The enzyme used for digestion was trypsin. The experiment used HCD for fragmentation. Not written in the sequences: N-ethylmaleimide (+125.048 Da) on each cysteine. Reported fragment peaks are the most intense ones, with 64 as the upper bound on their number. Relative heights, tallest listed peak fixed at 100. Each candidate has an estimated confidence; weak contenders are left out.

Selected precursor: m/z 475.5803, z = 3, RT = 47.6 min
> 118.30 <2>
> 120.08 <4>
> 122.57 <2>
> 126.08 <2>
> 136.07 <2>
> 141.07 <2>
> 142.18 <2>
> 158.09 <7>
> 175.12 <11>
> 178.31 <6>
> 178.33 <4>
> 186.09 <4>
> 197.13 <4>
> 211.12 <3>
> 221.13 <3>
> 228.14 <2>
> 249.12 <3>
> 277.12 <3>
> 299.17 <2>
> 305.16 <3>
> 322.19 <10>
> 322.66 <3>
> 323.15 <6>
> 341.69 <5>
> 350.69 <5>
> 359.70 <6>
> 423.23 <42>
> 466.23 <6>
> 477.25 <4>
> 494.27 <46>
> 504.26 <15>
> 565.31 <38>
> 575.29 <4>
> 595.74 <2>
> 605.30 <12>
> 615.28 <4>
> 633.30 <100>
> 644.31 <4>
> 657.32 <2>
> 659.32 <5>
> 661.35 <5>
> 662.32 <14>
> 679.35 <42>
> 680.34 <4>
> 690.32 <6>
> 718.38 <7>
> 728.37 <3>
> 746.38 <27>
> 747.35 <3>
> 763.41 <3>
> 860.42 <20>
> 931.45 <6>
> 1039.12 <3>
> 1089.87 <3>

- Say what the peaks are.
  y1 (175.12), y2 (322.19), y3 (423.23), y4 (494.27), y5 (565.31), y6 (679.35), b4 (504.26), b5 (633.30), b6 (746.38), b7 (860.42), b8 (931.45), b8++ (466.23), y1-NH3 (158.09), y2-NH3 (305.16), y4-NH3 (477.25), y6-H2O (661.35), y6-NH3 (662.32), b2-NH3 (211.12), b6-H2O (728.37), a5 (605.30), a6 (718.38), int NA (186.09), int TF-CO (221.13), int TF (249.12), int FE (277.12), F immonium (120.08)

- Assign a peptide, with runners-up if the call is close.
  {"ARFEEINAATFR": 0.99}